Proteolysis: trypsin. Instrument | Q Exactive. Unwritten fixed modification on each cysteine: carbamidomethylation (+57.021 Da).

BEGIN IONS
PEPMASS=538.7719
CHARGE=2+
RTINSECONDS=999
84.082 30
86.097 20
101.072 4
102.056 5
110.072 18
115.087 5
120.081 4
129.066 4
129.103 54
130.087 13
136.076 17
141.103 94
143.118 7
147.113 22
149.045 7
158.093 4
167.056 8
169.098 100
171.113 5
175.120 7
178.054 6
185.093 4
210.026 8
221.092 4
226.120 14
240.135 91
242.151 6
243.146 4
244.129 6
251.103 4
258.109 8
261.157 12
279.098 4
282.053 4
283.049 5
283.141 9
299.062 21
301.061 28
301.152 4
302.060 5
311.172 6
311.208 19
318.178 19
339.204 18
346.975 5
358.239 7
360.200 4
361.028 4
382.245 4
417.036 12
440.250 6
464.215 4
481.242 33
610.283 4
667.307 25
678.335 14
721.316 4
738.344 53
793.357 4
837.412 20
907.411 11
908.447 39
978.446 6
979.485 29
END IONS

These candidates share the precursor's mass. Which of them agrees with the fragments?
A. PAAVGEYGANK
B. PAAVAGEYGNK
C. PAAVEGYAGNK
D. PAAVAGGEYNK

B fits best.

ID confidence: high
Assignments: 169.098 b2, 141.103 a2, 240.135 b3, 129.103 y1-H2O, 738.344 y7, 908.447 y9, 481.242 y4, 84.082 imm. K-NH3, 979.485 y10, 667.307 y6, 147.113 y1, 837.412 y8, 311.208 a4, 318.178 y3, 339.204 b4, 136.076 imm. Y, 130.087 y1-NH3, 261.157 y2, 258.109 internal AGE, 143.118 internal AV-CO, 244.129 y2-NH3, 242.151 internal AAV, 102.056 imm. E, 171.113 internal AV, 301.152 y3-NH3, 464.215 y4-NH3, 129.066 internal AG, 101.072 internal AG-CO, 721.316 y7-NH3, 610.283 y5, 221.092 internal YG, 243.146 y2-H2O